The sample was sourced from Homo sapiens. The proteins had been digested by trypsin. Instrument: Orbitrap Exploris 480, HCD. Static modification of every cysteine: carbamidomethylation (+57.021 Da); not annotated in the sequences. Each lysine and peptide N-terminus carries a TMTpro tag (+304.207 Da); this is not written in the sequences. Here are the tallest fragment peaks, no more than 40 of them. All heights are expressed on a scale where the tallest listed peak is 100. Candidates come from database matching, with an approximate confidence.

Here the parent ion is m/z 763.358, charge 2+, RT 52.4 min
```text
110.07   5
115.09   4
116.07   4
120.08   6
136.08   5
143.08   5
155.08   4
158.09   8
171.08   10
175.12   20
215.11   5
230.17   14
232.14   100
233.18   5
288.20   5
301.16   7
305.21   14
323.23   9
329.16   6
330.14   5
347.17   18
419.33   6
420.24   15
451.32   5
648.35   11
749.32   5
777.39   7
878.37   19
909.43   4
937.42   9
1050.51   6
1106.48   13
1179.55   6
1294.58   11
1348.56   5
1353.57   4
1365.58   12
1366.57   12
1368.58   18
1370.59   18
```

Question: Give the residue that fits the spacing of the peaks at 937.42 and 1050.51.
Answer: They sit 113.09 apart, and that matches leucine or isoleucine (L/I) (residue mass 113.08).

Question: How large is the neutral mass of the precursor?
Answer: With 1.00728 as the proton mass, (m/z − 1.00728) × 2 = 1524.701 Da.

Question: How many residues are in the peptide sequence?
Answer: It contains 10 residues.

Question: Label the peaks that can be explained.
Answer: 232.14 = y2 | 175.12 = y1 | 878.37 = y7 | 347.17 = y3 | 420.24 = b1 | 305.21 = intact tag | 1106.48 = y9 | 648.35 = b3 | 1294.58 = b8 | 937.42 = b5 | 158.09 = y1-NH3 | 777.39 = b4 | 329.16 = y3-H2O | 1179.55 = b7 | 1050.51 = b6 | 330.14 = y3-NH3 | 215.11 = y2-NH3 | 749.32 = y6 | 909.43 = a5

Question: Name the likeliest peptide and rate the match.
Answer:
1) DIDECLQ[Deamidated]N[Deamidated]GR 99%